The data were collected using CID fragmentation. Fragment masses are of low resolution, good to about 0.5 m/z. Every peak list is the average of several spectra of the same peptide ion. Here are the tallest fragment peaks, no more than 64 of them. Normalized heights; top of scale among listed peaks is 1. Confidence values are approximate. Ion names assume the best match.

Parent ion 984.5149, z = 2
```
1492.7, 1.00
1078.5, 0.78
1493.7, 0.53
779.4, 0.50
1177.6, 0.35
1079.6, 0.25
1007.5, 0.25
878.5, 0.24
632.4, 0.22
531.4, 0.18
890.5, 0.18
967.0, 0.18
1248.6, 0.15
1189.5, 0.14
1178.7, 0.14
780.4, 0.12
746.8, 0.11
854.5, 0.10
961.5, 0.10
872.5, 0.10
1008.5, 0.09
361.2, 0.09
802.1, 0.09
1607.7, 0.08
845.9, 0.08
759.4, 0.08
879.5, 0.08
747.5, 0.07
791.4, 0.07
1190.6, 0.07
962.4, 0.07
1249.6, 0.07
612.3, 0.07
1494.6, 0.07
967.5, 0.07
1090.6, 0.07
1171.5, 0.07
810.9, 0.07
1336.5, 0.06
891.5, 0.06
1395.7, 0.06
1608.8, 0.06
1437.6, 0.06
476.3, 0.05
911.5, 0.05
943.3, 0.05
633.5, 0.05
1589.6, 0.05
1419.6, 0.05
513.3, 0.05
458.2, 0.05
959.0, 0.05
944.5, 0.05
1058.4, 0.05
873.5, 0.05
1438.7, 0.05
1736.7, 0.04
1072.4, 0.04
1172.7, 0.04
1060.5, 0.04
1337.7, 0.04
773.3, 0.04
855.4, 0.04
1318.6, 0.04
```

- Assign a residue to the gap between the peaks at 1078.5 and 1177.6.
  The match is valine (V): gap 99.1, residue mass 99.1.

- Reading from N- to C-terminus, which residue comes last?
  Arginine, i.e. R.

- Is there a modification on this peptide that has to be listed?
  Negative.

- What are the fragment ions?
  361.2  y(3)
531.4  y(5)
632.4  y(6)
779.4  y(7)
878.5  y(8)
1007.5  y(9)
1078.5  y(10)
1177.6  y(11)
1248.6  y(12)
1395.7  y(13)
1492.7  y(14)
746.8  y(14)++
810.9  y(15)++
854.5  y(16)++
476.3  b(4)
791.4  b(7)
890.5  b(8)
961.5  b(9)
1090.6  b(10)
1189.5  b(11)
1437.6  b(13)
1607.7  b(15)
513.3  y(5)-H2O
1060.5  y(10)-H2O
802.1  y(15)-H2O++
458.2  b(4)-H2O
773.3  b(7)-H2O
872.5  b(8)-H2O
1318.6  b(12)-H2O
633.5  y(6) 13C
780.4  y(7) 13C
879.5  y(8) 13C
891.5  b(8) 13C
962.4  b(9) 13C
1008.5  y(9) 13C
1079.6  y(10) 13C
1178.7  y(11) 13C
1190.6  b(11) 13C
1249.6  y(12) 13C
1438.7  b(13) 13C
1493.7  y(14) 13C
1608.8  b(15) 13C

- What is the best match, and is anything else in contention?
  FLSQPFAVAEVFTGIEGR
Match probability: 99%

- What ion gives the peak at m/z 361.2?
  The ion y(3) accounts for m/z 361.2: the last 3 residues (EGR), charge 1+.